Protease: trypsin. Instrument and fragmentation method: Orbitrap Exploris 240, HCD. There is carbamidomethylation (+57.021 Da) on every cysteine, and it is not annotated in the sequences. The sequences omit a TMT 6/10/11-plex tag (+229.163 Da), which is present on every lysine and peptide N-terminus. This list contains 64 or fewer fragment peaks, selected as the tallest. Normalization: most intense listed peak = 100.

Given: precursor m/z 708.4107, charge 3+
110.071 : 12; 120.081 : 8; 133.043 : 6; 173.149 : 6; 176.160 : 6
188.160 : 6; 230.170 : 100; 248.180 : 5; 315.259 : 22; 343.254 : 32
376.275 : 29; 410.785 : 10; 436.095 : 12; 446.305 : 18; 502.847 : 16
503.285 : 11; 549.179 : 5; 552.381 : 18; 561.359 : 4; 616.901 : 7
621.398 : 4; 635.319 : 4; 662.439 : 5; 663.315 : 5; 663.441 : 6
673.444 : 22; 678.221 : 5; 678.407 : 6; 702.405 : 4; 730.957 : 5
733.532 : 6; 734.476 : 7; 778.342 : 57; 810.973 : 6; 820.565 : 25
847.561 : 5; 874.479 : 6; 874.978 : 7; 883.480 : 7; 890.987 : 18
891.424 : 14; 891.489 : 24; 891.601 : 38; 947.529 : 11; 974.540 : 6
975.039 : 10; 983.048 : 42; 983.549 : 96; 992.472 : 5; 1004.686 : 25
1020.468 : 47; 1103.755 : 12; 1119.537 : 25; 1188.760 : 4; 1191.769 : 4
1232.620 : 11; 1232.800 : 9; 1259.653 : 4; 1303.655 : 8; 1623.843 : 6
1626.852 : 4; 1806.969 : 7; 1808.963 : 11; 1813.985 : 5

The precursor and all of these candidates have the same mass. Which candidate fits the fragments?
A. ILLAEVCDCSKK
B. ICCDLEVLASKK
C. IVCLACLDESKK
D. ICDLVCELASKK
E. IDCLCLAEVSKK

Answer: B
Count the b and y ions that match: 8 for A, 26 for B, 8 for C, 16 for D and 11 for E.

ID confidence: firm, 99%
Explained peaks:
133.043 Imm-C(cam)
230.170 cleaved tag
315.259 a1+
343.254 b1+
376.275 y1+
410.785 y3++
436.095 int. CCD
446.305 y4++
502.847 y5++
503.285 b2+
549.179 int. CCDL
552.381 y6++
616.901 y7++
635.319 a3+
663.315 b3+
673.444 y8++
702.405 prec-H2O+++
730.957 y9++
733.532 y2+
778.342 b4+
810.973 y10++
820.565 y3+
874.479 b11++
874.978 b11++ isotope
890.987 y11++
891.424 b5+
891.489 y11++ isotope
891.601 y4+
992.472 a6+
1004.686 y5+
1020.468 b6+
1103.755 y6+
1119.537 b7+
1232.620 b8+
1232.800 y7+
1303.655 b9+